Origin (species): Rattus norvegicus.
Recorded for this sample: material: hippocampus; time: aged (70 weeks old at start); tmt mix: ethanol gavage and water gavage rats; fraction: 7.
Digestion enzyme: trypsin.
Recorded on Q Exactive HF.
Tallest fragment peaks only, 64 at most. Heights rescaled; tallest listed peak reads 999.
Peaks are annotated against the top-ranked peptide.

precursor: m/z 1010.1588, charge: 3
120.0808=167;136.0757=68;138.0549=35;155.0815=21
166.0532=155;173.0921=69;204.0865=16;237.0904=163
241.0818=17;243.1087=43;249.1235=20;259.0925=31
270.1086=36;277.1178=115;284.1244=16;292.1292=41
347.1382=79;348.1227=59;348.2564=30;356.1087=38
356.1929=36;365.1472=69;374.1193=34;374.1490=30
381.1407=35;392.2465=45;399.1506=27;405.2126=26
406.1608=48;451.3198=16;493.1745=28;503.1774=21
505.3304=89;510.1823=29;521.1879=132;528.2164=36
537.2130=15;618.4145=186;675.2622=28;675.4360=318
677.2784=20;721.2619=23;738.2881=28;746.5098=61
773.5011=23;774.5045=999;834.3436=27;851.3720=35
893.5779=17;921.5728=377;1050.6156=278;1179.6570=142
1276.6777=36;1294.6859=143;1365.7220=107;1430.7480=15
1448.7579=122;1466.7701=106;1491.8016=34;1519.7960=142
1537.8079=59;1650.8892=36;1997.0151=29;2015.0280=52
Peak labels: imm. F at 120.08, imm. Y at 136.08, y1 at 166.05, y2-CH4SO at 173.09, y2 at 237.09, EE-H2O internal at 241.08, NQ internal at 243.11, FE-CO internal at 249.12, EE internal at 259.09, FE internal at 277.12, YQ internal at 292.13, y3-H2O at 347.14, y3-NH3 at 348.12, EED-H2O internal at 356.11, NQL internal at 356.19, y3 at 365.15, EED internal at 374.12, MNQ internal at 374.15, b1 at 392.25, QLY internal at 405.21, FEE internal at 406.16, b2 at 505.33, FEED internal at 521.19, y4 at 528.22, YMNQ internal at 537.21, b3 at 618.41, b4 at 675.44, a5 at 746.51, b5 at 774.50, a6 at 893.58, b6 at 921.57, b7 at 1050.62, b8 at 1179.66, b9-H2O at 1276.68, b9 at 1294.69, b10 at 1365.72, b11-H2O at 1448.76, b11 at 1466.77, b12-H2O at 1519.80, b12 at 1537.81, b13 at 1650.89, b16-H2O at 1997.02, b16 at 2015.03
Peptide: [TMTpro]-SLLGVFEEDATAISNYMNQLYQAM[Oxidation]
Conf.: secure, 99%
Modified residues: a TMTpro tag on the N-terminus and oxidation on M24 | Molecular formula: C127[13C]7H207N29[15N]2O44S2 | Calculated mass: 3027.4530 Da | Intensity explained: 90% | Bonds covered: 18 of 23 | Species: Rattus norvegicus | Neutral mass: 3027.455 Da | Residues the ladder does not order: S14-Y16, M17-L20